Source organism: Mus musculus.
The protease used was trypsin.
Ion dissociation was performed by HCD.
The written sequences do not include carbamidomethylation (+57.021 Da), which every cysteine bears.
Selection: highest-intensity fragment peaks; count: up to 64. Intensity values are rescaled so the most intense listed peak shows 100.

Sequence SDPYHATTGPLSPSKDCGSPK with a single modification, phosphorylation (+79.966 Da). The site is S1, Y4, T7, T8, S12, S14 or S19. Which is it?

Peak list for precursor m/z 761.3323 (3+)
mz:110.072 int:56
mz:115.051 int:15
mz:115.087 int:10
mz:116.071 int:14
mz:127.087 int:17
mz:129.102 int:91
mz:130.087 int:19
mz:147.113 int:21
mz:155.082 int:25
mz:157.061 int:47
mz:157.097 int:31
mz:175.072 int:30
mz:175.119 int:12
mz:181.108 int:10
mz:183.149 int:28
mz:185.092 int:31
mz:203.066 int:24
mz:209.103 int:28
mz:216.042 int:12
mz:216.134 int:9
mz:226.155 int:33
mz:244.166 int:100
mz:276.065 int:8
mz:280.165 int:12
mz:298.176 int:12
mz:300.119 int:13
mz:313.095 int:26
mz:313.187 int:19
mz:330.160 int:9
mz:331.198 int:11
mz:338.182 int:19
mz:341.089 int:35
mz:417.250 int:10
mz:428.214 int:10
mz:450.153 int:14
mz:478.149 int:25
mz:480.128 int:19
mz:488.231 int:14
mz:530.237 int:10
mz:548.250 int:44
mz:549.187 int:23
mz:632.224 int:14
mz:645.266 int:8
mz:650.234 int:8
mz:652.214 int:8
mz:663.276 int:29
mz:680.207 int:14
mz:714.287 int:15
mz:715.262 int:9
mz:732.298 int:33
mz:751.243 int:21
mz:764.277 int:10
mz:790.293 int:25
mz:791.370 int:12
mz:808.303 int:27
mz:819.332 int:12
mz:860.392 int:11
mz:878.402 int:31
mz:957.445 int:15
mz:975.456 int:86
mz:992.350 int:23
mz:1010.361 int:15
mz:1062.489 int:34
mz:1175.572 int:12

The modification lies on Y4, hence SDPY[Phospho]HATTGPLSPSKDCGSPK. b2 at 203.066 and b3 at 300.119 will fit Y4 but will not fit S1. Judged by b5 at 680.207 and b6 at 751.243, the fit is to Y4 and not to T7. The signal assigned to b5 at 680.207 and b6 at 751.243 is compatible with Y4 and not with T8.

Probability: 0.98
Assignments: 110.072 is immonium H | 127.087 is int. GP-CO | 129.102 is y1-H2O | 130.087 is y1-NH3 | 147.113 is y1 | 155.082 is int. GP | 157.097 is y3-H2O++ | 175.072 is a2 | 181.108 is int. HA-CO | 185.092 is int. SP | 203.066 is b2 | 209.103 is int. HA | 216.042 is immonium Y(ph) | 216.134 is int. SK | 226.155 is y2-H2O | 244.166 is y2 | 276.065 is int. DC | 280.165 is int. PLS-H2O | 298.176 is int. PLS | 300.119 is b3 | 313.095 is int. PY[Phospho]-CO | 313.187 is y3-H2O | 331.198 is y3 | 341.089 is int. PY[Phospho] | 428.214 is int. PSKD | 478.149 is int. PY[Phospho]H | 488.231 is y9++ | 530.237 is y5-H2O | 548.250 is y5 | 549.187 is int. PY[Phospho]HA | 645.266 is y6-H2O | 650.234 is int. PY[Phospho]HAT | 652.214 is a5 | 663.276 is y6 | 680.207 is b5 | 751.243 is b6 | 791.370 is y7 | 860.392 is y8-H2O | 878.402 is y8 | 957.445 is y9-H2O | 975.456 is y9 | 992.350 is b9-H2O | 1010.361 is b9 | 1062.489 is y10 | 1175.572 is y11